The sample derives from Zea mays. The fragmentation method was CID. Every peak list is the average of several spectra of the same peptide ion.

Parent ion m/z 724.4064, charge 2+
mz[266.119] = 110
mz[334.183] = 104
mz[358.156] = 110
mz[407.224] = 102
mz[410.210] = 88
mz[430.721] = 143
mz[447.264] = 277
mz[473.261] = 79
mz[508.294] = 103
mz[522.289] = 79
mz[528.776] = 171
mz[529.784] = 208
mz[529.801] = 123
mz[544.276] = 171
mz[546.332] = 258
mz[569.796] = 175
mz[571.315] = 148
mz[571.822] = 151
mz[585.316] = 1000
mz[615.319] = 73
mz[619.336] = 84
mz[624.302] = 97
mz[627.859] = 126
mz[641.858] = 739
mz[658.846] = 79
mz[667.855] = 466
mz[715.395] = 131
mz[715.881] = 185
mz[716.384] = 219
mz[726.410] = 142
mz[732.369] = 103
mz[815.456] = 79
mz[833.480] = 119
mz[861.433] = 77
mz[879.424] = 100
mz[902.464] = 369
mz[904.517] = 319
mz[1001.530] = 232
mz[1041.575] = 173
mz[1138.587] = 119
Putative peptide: IPVHVSSIAHQLF
Est. probability: 99%
Alternatives: none
Modifications: none; Formula: C68H106N18O17; Intensity explained: 72%; Cleavages seen: 10 of 12
Marked peaks:
* 407.224 = y3
* 544.276 = y4
* 615.319 = y5
* 902.464 = y8
* 1001.530 = y9
* 1138.587 = y10
* 569.796 = y10²⁺
* 619.336 = y11²⁺
* 667.855 = y12²⁺
* 447.264 = b4
* 546.332 = b5
* 833.480 = b8
* 904.517 = b9
* 1041.575 = b10
* 585.316 = b11²⁺
* 641.858 = b12²⁺
* 658.846 = y12-H2O²⁺
* 715.395 = precursor-H2O²⁺
* 715.881 = precursor-NH3²⁺
* 266.119 = HQ internal
* 334.183 = PVH internal
* 716.384 = precursor-NH3²⁺ isotope